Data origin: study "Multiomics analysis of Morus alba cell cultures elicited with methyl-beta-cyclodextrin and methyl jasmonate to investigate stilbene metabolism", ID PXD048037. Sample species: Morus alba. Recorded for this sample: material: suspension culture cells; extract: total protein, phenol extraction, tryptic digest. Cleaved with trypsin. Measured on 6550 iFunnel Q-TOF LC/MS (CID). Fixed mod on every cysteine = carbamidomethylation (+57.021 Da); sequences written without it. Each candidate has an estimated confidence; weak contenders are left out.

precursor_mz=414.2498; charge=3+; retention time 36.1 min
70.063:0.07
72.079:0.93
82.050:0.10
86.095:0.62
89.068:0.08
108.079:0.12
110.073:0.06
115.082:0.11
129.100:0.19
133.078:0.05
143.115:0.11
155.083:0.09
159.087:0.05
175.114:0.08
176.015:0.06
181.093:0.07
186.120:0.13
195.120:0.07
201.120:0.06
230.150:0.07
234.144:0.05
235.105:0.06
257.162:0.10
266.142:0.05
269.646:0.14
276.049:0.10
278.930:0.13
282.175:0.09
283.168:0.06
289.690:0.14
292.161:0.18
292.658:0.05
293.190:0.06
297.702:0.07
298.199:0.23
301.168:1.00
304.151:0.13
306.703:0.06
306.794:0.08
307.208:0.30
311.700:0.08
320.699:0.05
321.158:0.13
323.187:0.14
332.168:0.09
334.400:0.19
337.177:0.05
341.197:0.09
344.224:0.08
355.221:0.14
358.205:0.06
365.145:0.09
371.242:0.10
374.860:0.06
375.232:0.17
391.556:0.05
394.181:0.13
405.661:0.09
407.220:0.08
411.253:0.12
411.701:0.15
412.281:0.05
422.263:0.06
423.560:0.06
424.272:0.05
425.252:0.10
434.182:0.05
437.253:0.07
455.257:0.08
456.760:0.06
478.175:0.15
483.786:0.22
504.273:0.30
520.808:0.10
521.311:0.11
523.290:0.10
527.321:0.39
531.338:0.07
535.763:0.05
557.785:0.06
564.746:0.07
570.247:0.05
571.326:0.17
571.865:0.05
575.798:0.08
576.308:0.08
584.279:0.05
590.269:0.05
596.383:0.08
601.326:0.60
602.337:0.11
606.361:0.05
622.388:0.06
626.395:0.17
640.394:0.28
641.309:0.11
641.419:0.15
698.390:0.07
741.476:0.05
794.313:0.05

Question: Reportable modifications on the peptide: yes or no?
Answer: No reportable modification.

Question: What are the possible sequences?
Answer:
1. VTKPTIPESIR (confidence 99%)

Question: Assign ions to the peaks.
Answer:
301.168  y5²⁺
72.079  imm V
86.095  imm L/I
601.326  y5
527.321  b5
504.273  y4
640.394  b6
292.161  y5-H2O²⁺
375.232  y3
571.326  y10²⁺
521.311  y9²⁺ M+1
520.808  y9²⁺
175.114  y1
311.700  b6-H2O²⁺
230.150  internal-TK
70.063  imm P
201.120  b2
622.388  b6-H2O
358.205  y3-NH3
456.760  y8²⁺
320.699  b6²⁺
292.658  y5-NH3²⁺

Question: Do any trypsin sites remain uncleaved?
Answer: None were missed.

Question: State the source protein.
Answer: Band 7 domain-containing protein (L484_026416, W9QNV7, Morus notabilis), residues 207 to 217.